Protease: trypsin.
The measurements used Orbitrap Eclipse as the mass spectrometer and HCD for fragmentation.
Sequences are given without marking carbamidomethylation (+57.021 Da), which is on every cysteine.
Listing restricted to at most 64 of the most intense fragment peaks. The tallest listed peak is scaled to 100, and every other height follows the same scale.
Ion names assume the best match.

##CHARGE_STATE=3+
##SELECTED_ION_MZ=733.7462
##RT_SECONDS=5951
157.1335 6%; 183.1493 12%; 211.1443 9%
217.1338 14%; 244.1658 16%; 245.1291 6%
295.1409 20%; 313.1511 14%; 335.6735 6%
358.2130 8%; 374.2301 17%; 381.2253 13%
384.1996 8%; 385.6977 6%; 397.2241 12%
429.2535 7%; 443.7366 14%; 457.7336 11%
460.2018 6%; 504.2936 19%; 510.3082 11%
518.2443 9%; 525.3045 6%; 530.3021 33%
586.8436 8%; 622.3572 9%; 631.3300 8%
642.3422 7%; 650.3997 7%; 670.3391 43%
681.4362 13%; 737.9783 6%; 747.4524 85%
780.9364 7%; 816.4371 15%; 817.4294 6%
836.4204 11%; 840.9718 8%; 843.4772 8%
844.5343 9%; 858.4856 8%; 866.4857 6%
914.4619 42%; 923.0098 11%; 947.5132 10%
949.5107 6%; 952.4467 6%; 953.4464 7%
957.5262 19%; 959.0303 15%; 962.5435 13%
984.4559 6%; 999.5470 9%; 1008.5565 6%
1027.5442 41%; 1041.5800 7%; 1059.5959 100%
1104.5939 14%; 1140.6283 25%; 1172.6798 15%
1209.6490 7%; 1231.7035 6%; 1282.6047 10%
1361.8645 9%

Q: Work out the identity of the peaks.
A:
- y2, 244.1658
- y3, 381.2253
- y6, 650.3997
- y7, 747.4524
- y7++, 374.2301
- y9, 962.5435
- y10, 1059.5959
- y10++, 530.3021
- y11, 1172.6798
- y11++, 586.8436
- b2, 211.1443
- b3, 397.2241
- b4, 510.3082
- b5, 670.3391
- b7, 914.4619
- b8, 1027.5442
- b9, 1140.6283
- y8-NH3, 858.4856
- y10-H2O, 1041.5800
- a2, 183.1493
- a5, 642.3422
- a8, 999.5470
- internal PF-CO, 217.1338
- internal PF, 245.1291
- internal PSQ-H2O, 295.1409
- internal PSQ, 313.1511
- internal PFI, 358.2130
- internal WLC, 460.2018
- internal PGLVH, 504.2936
- internal LCPF, 518.2443

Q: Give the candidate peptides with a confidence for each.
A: PIWLCPFILPSQPGLVHPK
Chance of being right: 0.99

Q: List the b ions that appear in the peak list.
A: b2, b3, b4, b5, b7, b8 and b9.